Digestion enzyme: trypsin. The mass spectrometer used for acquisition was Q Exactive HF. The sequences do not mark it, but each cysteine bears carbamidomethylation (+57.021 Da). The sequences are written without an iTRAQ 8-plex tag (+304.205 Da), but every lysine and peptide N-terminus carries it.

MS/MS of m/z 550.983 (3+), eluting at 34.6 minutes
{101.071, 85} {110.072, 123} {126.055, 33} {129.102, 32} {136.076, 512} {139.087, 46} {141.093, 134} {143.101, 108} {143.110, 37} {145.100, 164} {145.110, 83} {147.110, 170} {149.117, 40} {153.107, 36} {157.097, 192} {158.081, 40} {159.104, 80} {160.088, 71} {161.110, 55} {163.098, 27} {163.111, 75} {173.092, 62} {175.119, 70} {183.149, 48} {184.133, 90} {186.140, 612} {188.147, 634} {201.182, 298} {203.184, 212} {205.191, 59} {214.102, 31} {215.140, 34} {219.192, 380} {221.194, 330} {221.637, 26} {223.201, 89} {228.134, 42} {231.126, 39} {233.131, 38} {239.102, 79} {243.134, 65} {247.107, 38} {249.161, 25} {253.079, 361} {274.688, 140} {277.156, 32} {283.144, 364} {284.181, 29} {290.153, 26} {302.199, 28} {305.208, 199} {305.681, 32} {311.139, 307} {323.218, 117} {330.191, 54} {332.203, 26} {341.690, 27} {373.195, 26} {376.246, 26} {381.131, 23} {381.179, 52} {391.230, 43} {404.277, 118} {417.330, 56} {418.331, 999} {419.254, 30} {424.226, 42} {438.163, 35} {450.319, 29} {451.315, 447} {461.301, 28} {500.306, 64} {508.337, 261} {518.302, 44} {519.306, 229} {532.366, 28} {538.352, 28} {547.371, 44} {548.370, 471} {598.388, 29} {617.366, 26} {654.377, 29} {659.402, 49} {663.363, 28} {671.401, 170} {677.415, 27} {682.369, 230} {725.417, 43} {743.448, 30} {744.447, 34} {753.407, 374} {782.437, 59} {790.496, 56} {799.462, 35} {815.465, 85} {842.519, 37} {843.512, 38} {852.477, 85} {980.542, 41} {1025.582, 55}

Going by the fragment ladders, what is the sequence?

Taking the precursor at m/z 550.983 with its charge of 3+, we get a neutral mass of 1649.927 Da.

Series: y; read from: C-terminus; start: water plus a proton (19.018):
y1 451.315: +432.297 = K(+304.21)
y2 508.337: +57.022 = G
y3 671.401: +163.064 = Y
y4 799.462: +128.061 = Q
From the last y ion to the intact peptide (MH+): 851.47 = residues not identified by this step

b series from the N-terminal end, starting value H+ (1.007):
b1 404.277: +403.270 = V with the terminal +304.21
b2 519.306: +115.029 = D
b3 682.369: +163.063 = Y
b4 753.407: +71.038 = A
b5 852.477: +99.070 = V
b6 980.542: +128.065 = Q
Last b ion to whole peptide (MH+, less water): 652.38 = residues not identified by this step

Record: peptide VDYAVQYGK, matched; mass 1649.924 Da, calculated.

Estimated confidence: 99%
Fragment annotation: Imm-Q at 101.071; Imm-Y at 136.076; b(1) at 404.277; y(1) at 451.315; y(2) at 508.337; b(2) at 519.306; a(3) at 654.377; y(3) at 671.401; b(3) at 682.369; b(4) at 753.407; y(4)-NH3 at 782.437; y(4) at 799.462; b(5) at 852.477; b(6) at 980.542